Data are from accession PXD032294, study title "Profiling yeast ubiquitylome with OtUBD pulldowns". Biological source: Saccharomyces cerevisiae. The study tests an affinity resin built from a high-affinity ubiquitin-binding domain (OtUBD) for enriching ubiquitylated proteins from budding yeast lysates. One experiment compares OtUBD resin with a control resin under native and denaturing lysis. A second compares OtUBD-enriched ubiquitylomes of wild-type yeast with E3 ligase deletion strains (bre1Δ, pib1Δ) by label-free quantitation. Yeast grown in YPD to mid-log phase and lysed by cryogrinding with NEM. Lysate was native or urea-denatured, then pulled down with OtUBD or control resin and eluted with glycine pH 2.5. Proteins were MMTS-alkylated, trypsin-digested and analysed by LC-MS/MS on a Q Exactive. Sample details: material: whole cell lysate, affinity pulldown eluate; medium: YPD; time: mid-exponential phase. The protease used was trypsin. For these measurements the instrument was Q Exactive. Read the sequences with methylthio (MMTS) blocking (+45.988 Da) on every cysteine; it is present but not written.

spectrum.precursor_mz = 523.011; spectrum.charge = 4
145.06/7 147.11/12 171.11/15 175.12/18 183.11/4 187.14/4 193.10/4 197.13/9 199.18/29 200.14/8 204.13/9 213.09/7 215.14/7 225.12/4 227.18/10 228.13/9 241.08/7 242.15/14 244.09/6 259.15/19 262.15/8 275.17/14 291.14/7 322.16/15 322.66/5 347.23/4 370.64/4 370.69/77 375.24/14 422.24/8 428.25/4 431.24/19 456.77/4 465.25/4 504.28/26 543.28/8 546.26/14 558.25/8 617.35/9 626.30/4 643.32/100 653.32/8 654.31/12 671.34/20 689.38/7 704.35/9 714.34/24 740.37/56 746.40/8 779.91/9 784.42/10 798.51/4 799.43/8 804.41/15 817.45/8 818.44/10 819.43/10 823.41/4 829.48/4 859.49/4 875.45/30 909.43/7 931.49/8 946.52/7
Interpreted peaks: {"175.12": "y1 +R", "262.15": "y2 +S", "375.24": "y3 +L", "504.28": "y4 +E", "617.35": "y5 +L", "746.40": "y6 +E", "779.91": "y13^2", "145.06": "b2 +GS"}
Assignment: GSQEEGNLRKEDELELSR (prob. 90%)
Elemental formula: C84H141N27O35; Calculated mass: 2088.0083 Da; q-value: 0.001; Protein match: AP-3 complex subunit delta (APL5, Q08951); Location: 856-873; Protein's organism: Saccharomyces cerevisiae; Neutral mass: 2088.015 Da; Residues the ladder does not order: G1-S2, Q3-E5, G6-D12